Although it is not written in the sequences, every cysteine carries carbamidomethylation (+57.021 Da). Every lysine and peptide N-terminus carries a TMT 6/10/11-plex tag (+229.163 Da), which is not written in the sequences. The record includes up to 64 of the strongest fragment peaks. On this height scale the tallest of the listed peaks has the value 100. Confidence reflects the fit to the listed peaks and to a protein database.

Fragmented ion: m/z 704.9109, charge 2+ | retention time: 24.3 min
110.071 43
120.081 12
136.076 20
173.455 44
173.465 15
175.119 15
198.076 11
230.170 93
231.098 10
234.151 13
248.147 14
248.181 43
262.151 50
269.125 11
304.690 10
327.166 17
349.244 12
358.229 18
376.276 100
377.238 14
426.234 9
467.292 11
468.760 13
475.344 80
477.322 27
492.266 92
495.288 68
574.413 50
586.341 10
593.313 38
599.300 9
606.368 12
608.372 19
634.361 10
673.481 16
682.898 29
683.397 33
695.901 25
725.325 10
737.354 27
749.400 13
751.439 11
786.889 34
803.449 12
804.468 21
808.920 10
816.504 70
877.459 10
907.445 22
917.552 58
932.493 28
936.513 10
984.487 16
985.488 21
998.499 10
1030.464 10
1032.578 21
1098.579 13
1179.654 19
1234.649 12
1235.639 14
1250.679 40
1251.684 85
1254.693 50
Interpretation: FDTPLETK, 99%
PTMs: only the fixed ones
Molecular formula: C59[13C]8H107N11[15N]2O19
Calculated mass: 1407.8015 Da
Explained intensity: 35%
Cleavages seen: 6 of 7
Taxon: Homo sapiens
Precursor neutral mass: 1407.807 Da
Order not fixed by the main ion series: P4-L5
Peaks accounted for:
mz,ion
376.276,y1
230.170,tag ion
492.266,b2
816.504,y5
917.552,y6
593.313,b3
932.493,b6
477.322,y2
695.901,p-H2O++
1032.578,y7
377.238,b1
120.081,Imm-F
349.244,a1
606.368,y3
803.449,b5

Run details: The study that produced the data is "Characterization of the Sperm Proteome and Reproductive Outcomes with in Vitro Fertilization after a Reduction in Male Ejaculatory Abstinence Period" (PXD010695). Origin (species): Homo sapiens. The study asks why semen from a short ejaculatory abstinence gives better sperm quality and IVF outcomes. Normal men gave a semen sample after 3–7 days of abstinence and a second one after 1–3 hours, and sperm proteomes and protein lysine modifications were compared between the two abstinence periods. Sample conditions: material: sperm from semen; clinical group: normal. The digest was prepared with trypsin. Spectra from Orbitrap Fusion, fragmentation method HCD.